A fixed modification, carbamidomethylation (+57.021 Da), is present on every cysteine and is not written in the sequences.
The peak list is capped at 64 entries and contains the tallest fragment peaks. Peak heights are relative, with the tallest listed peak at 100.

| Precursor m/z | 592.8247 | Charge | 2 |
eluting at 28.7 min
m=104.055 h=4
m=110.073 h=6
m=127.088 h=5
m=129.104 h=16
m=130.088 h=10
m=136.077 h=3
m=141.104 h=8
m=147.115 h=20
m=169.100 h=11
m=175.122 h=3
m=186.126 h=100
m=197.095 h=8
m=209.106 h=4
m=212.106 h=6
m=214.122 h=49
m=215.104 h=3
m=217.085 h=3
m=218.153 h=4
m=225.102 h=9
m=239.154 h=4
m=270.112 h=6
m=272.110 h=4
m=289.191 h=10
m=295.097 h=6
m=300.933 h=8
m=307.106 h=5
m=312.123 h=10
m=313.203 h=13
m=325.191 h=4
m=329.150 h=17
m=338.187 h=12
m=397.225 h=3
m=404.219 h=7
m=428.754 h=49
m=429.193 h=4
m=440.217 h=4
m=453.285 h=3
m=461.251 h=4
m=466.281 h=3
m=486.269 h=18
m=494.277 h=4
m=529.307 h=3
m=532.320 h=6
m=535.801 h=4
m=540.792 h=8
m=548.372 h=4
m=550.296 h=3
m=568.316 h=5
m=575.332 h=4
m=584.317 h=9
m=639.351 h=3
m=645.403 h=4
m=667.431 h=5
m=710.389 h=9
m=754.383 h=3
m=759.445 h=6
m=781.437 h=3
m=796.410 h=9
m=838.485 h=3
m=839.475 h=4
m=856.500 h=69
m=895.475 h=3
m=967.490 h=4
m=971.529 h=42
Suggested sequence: NVDPNLKDAAK, secure, 99%
PTMs: none | Explained intensity: 74% | Backbone bonds with an ion: 10 of 10 | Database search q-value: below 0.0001 | From protein: ABC transporter permease (CKN69_10935, A0A2R8A0P7) | Taxon: Carnobacterium divergens | Observed mass: 1183.635 Da | Order not fixed by the main ion series: none
Peak annotations:
m=104.055 h=4 unassigned
m=110.073 h=6 unassigned
m=127.088 h=5 unassigned
m=129.104 h=16 y1-H2O
m=130.088 h=10 y1-NH3
m=136.077 h=3 unassigned
m=141.104 h=8 unassigned
m=147.115 h=20 y1
m=169.100 h=11 unassigned
m=175.122 h=3 unassigned
m=186.126 h=100 a2
m=197.095 h=8 b2-NH3
m=209.106 h=4 unassigned
m=212.106 h=6 int. PN
m=214.122 h=49 b2
m=215.104 h=3 int. VD
m=217.085 h=3 unassigned
m=218.153 h=4 y2
m=225.102 h=9 unassigned
m=239.154 h=4 unassigned
m=270.112 h=6 unassigned
m=272.110 h=4 unassigned
m=289.191 h=10 y3
m=295.097 h=6 unassigned
m=300.933 h=8 unassigned
m=307.106 h=5 unassigned
m=312.123 h=10 b3-NH3
m=313.203 h=13 unassigned
m=325.191 h=4 int. PNL
m=329.150 h=17 b3
m=338.187 h=12 unassigned
m=397.225 h=3 unassigned
m=404.219 h=7 y4
m=428.754 h=49 y8++
m=429.193 h=4 unassigned
m=440.217 h=4 b8-NH3++
m=453.285 h=3 int. PNLK
m=461.251 h=4 unassigned
m=466.281 h=3 unassigned
m=486.269 h=18 y9++
m=494.277 h=4 unassigned
m=529.307 h=3 unassigned
m=532.320 h=6 y5
m=535.801 h=4 y10++
m=540.792 h=8 unassigned
m=548.372 h=4 unassigned
m=550.296 h=3 unassigned
m=568.316 h=5 int. PNLKD
m=575.332 h=4 unassigned
m=584.317 h=9 precursor-NH3++
m=639.351 h=3 int. PNLKDA
m=645.403 h=4 y6
m=667.431 h=5 unassigned
m=710.389 h=9 unassigned
m=754.383 h=3 unassigned
m=759.445 h=6 y7
m=781.437 h=3 b7
m=796.410 h=9 unassigned
m=838.485 h=3 y8-H2O
m=839.475 h=4 y8-NH3
m=856.500 h=69 y8
m=895.475 h=3 unassigned
m=967.490 h=4 b9
m=971.529 h=42 y9

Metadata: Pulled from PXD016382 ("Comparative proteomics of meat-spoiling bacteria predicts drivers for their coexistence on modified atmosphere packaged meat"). The sample: material: bacterial cells; medium: meat simulation medium; time: exponential growth phase. The enzyme used for digestion was trypsin. The instrument in this experiment was Q Exactive HF-X; ions were fragmented by HCD.